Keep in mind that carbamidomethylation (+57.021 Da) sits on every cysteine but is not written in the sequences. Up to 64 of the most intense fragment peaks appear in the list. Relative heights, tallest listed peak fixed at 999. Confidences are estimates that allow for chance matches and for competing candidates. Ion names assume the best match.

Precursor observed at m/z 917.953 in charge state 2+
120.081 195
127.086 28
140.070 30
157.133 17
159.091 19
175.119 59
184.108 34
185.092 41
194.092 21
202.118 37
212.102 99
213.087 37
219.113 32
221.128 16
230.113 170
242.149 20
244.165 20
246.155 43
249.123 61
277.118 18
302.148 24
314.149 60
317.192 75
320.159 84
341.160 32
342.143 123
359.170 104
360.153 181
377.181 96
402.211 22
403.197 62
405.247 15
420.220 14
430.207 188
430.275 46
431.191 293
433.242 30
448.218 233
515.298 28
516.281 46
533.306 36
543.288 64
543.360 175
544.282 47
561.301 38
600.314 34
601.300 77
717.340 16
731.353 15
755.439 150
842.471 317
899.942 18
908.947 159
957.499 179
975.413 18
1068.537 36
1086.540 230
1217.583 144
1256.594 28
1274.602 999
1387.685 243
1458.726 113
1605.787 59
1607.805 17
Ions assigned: 120.081 -> Imm-F | 175.119 -> y1 | 185.092 -> internal-SP | 202.118 -> a2 | 212.102 -> b2-H2O | 213.087 -> b2-NH3 | 219.113 -> internal-FA | 221.128 -> internal-TF-CO | 230.113 -> b2 | 242.149 -> internal-AIG | 246.155 -> y2 | 249.123 -> internal-TF | 302.148 -> internal-TFA-H2O | 317.192 -> y3 | 320.159 -> internal-TFA | 359.170 -> b3-H2O | 360.153 -> b3-NH3 | 377.181 -> b3 | 420.220 -> a4 | 430.207 -> b4-H2O | 430.275 -> y4 | 431.191 -> b4-NH3 | 433.242 -> internal-TFAI | 448.218 -> b4 | 533.306 -> a5 | 543.288 -> b5-H2O | 543.360 -> y5 | 561.301 -> b5 | 600.314 -> b6-H2O | 601.300 -> b6-NH3 | 731.353 -> b7-H2O | 755.439 -> y7 | 842.471 -> y8 | 908.947 -> p-H2O 2+ | 957.499 -> y9 | 975.413 -> b9-H2O | 1068.537 -> y10-H2O | 1086.540 -> y10 | 1217.583 -> y11 | 1256.594 -> y12-H2O | 1274.602 -> y12 | 1387.685 -> y13 | 1458.726 -> y14 | 1605.787 -> y15
Assignment: QTFAIGMEDSPDLLAAR
Confidence: 0.99
Calculated monoisotopic mass: 1833.8931 Da
Cleavages seen: 14 of 16
Protein: Asparagine synthetase [glutamine-hydrolyzing] (ASNS, P08243)
Location: 284-300
Neutral mass: 1833.891 Da
Order not fixed by the main ion series: Q1-T2, P11-D12

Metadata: Material from Homo sapiens was analysed. How were the ions fragmented? By HCD.